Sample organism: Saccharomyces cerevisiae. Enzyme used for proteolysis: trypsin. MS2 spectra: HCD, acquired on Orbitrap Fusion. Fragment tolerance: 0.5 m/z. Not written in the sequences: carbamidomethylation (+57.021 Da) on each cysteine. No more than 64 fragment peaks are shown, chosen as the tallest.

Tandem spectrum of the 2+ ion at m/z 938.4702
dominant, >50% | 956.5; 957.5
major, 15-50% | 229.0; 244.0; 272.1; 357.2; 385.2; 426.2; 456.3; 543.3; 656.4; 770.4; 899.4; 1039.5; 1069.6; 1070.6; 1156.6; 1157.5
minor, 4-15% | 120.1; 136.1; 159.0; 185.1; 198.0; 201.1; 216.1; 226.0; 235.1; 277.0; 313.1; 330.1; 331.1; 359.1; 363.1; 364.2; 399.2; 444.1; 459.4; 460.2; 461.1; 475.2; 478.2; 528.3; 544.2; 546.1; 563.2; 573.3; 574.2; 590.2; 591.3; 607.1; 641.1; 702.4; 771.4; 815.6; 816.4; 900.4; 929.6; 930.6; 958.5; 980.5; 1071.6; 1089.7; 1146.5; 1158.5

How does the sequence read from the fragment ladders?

Precursor m/z = 938.4702, charge = 2+, neutral mass = 1874.926 Da.

y ions read from the C-terminal end; the starting point is water plus a proton (19.018):
y? 185.1: +166.1 = unidentified residues
y? 272.1: +87.0 = S
y? 385.2: +113.1 = L/I
y? 456.3: +71.1 = A
y? 543.3: +87.0 = S
y? 656.4: +113.1 = L/I
y? 770.4: +114.0 = N
y? 899.4: +129.0 = E
y? 956.5: +57.1 = G
y? 1069.6: +113.1 = L/I
y? 1156.6: +87.0 = S
Subtract the last y ion from the whole peptide (MH+): 719.3 = unidentified residues

b series from the N-terminal end, starting value H+ (1.007):
b2 229.0: +228.0 = a gap that fits D + L/I, or E + V, or M + P, or N + N (order open)
b3 357.2: +128.2 = K/Q
b4 444.1: +86.9 = S
b5 591.3: +147.2 = F

Given the precursor mass, the b ion at 591.3 and the y ion at 1156.6 break bonds that are 129.0 apart: E

The steps fix [228.0 Da](K/Q)SFESLGENLSALS[166.1 Da], where a mass stands for residues that they leave open. Read L as L or I.

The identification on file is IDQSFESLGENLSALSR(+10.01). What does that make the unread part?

- ID: calculated 228.111, observed 228.0
- R(+10.01): calculated 166.109, observed 166.1
Calculated mass 1874.925 Da; observed 1874.926 Da.

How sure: almost certain
Peaks accounted for:
  956.5 y9
  957.5 y9 M+1
  770.4 y7
  543.3 y5
  272.1 y2
  1069.6 y10
  1156.6 y11
  1157.5 y11 M+1
  357.2 b3
  456.3 y4
  385.2 y3
  229.0 b2
  656.4 y6
  899.4 y8
  426.2 b4-H2O
  120.1 imm. F
  444.1 b4
  185.1 y1
  544.2 y5 M+1
  771.4 y7 M+1
  201.1 a2
  900.4 y8 M+1
  574.2 b5-NH3
  563.2 a5
  929.6 precursor-H2O(2+)
  573.3 b5-H2O
  591.3 b5
  702.4 b6-H2O